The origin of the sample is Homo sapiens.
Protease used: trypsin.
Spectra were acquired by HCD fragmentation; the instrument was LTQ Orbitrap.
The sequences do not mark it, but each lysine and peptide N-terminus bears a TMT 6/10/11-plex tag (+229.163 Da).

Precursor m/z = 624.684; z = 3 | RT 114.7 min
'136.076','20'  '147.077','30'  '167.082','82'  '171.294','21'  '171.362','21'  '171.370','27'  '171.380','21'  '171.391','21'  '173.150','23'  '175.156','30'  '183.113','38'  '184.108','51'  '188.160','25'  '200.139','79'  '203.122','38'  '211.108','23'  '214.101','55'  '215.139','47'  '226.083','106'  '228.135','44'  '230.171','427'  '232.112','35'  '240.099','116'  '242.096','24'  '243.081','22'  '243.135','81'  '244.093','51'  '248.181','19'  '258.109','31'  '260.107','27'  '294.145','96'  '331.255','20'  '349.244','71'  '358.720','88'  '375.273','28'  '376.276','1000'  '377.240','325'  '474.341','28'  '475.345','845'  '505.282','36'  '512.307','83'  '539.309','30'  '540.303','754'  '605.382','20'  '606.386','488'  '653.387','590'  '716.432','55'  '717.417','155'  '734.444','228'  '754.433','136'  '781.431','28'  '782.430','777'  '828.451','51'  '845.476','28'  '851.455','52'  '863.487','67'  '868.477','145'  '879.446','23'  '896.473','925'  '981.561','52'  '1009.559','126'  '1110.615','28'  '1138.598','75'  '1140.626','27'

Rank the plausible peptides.
FYLENLEQMVK (99%)

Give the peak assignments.
136.076,imm. Y
200.139,internal NL-CO
215.139,internal LE-CO
226.083,internal EN-H2O
228.135,internal NL
230.171,cleaved tag
232.112,internal QM-CO
240.099,internal EQ-H2O
243.135,internal LE
244.093,internal EN
258.109,internal EQ
260.107,internal QM
349.244,a1
376.276,y1
377.240,b1
475.345,y2
512.307,a2
540.303,b2
606.386,y3
653.387,b3
716.432,y4-H2O
717.417,y4-NH3
734.444,y4
754.433,a4
782.430,b4
845.476,y5-H2O
863.487,y5
868.477,a5
879.446,b5-NH3
896.473,b5
981.561,a6
1009.559,b6
1138.598,b7

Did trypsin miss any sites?
Missed cleavages: none.

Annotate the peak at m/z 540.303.
m/z 540.303 is labelled b2, which refers to the first 2 residues (FY), charge 1+.